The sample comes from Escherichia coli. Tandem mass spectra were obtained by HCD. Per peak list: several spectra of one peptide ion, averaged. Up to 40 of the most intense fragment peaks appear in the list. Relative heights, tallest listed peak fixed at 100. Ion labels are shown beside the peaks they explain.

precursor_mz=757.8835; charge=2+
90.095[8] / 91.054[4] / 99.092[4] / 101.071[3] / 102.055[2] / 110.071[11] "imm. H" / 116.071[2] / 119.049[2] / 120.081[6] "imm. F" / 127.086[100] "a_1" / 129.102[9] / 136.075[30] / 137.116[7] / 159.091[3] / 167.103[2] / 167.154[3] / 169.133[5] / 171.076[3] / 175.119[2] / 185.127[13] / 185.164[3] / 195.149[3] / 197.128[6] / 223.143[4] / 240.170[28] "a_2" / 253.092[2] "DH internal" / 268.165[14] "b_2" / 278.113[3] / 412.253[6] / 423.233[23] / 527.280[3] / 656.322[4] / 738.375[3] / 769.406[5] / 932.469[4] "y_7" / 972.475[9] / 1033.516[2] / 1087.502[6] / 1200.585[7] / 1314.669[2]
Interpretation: [Carbamidomethyl]-PLLDSFTVDHTR[Carbamidomethyl]
Confidence: 0.60